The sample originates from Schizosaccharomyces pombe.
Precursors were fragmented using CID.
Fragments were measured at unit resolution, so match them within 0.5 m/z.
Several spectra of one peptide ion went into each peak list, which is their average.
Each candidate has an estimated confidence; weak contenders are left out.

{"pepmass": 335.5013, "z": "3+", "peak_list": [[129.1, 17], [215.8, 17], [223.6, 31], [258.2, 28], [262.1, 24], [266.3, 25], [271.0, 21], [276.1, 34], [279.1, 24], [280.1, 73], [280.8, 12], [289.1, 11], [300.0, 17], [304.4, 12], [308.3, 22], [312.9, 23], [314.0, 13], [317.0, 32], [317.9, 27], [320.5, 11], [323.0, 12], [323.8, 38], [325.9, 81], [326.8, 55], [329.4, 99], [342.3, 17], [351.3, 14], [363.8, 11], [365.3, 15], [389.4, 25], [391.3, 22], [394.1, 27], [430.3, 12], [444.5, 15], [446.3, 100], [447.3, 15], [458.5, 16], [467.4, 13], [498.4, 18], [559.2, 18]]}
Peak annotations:
mz,ion
276.1,y2
389.4,y3
446.3,y4
223.6,y4²⁺
467.4,y8²⁺
215.8,b4²⁺
559.2,b5
280.1,b5²⁺
365.3,b7²⁺
129.1,y1-H2O
329.4,p-H2O³⁺
447.3,y4 13C
Plausible peptides:
1. AKDDEGLEK, 98%
Modified residues: none | Elemental formula: C41H69N11O18 | Protein match: Putative nucleosome assembly protein C36B7.08c (SPBC36B7.08c, Q9HGN2) | Residues: 122-130 | Protein's organism: Schizosaccharomyces pombe | Residues the ladder does not order: K2-D4, E8-K9